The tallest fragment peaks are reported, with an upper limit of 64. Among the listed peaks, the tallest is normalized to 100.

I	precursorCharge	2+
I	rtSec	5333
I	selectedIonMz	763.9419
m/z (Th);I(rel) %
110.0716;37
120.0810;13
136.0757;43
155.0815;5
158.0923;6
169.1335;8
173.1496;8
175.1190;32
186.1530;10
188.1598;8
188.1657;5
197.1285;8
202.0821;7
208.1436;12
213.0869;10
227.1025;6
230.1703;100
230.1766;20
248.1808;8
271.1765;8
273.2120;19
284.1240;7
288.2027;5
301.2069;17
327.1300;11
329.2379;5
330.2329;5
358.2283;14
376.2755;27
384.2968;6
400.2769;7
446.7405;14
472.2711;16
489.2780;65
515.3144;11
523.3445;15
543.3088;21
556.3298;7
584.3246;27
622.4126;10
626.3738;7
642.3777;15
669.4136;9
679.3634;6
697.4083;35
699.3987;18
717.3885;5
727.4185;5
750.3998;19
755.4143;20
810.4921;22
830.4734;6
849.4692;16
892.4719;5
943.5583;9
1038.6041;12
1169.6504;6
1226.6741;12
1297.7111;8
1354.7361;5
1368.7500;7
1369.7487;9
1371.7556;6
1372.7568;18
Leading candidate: [+229.1629]-AGPELLLDSNIR
Assignment confidence: very high, 99%
PTMs: a TMT 6/10/11-plex tag on the N-terminus
Calculated monoisotopic mass: 1525.8667 Da
Precursor error: +1.7 ppm
Cleavages seen: 8 of 11
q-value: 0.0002
Protein match: ER membrane protein complex subunit 3 (EMC3, Q9P0I2)
Observed mass: 1525.869 Da
Residues whose order the peaks leave open: P3-E4, L7-D8, S9-N10
What each peak is: whole tag at 230.17, y4 at 489.28, b5 at 697.41, y1 at 175.12, b4 at 584.32, b6 at 810.49, a1 at 273.21, b1 at 301.21, b2 at 358.23, b8 at 1038.60, y11 at 1226.67, y8 at 943.56, a5 at 669.41, y2-NH3 at 271.18, internal-GPE at 284.12, a4 at 556.33, y1-NH3 at 158.09, y10 at 1169.65, y7 at 830.47, a2 at 330.23, y6 at 717.39, y2 at 288.20

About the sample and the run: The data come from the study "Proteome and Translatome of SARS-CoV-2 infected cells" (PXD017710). Species: Homo sapiens. The sample: run type: fraction series; material: cells; fraction: 4. Digest: trypsin. Instrument = Q Exactive HF; fragmentation = HCD.